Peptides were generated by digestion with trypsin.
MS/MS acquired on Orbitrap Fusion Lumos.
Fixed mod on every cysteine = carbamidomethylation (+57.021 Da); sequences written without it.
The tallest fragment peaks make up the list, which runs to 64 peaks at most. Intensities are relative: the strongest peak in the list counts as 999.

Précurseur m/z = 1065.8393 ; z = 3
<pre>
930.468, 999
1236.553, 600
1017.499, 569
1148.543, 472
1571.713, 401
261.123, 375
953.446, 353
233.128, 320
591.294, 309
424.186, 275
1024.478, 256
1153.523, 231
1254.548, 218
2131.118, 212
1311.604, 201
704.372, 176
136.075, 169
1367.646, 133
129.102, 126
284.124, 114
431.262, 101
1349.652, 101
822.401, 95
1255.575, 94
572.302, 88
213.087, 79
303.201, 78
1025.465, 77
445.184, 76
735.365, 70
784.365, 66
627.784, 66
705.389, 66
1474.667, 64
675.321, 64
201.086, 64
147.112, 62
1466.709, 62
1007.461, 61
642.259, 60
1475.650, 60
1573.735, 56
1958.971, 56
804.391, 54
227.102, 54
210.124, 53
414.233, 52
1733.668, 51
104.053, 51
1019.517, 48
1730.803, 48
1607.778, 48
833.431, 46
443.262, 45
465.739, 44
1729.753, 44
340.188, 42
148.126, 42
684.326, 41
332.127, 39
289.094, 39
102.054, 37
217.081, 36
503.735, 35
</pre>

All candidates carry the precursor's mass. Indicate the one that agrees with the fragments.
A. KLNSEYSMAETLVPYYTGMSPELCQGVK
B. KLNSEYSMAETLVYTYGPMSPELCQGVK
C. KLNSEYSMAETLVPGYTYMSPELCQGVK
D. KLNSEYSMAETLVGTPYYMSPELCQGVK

Chosen: D (KLNSEYSMAETLVGTPYYMSPELCQGVK). Matched b and y fragment ions: 23 for A, 24 for B, 24 for C and 26 for D.

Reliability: 0.99
Peak identities: 147.112 y1, 303.201 y3, 431.262 y4, 591.294 y5, 704.372 y6, 833.431 y7, 930.468 y8, 465.739 y8²⁺, 1017.499 y9, 1148.543 y10, 1311.604 y11, 1474.667 y12, 1571.713 y13, 443.262 b4, 572.302 b5, 735.365 b6, 822.401 b7, 953.446 b8, 1024.478 b9, 1153.523 b10, 1254.548 b11, 627.784 b11²⁺, 1367.646 b12, 684.326 b12²⁺, 1466.709 b13, 1475.650 b26²⁺, 129.102 y1-H2O, 414.233 y4-NH3, 804.391 b7-H2O, 1007.461 b9-NH3, 503.735 b9-H2O²⁺, 1236.553 b11-H2O, 1349.652 b12-H2O, 675.321 b12-H2O²⁺, 1607.778 b15-NH3, 201.086 AE internal, 217.081 SE internal, 227.102 PE internal, 233.128 PY-CO internal, 261.123 PY internal, 289.094 CQ internal, 332.127 MAE internal, 340.188 PEL internal, 424.186 PYY internal, 445.184 CQGV internal, 642.259 PYYMS internal, 102.054 E immonium, 104.053 M immonium, 136.075 Y immonium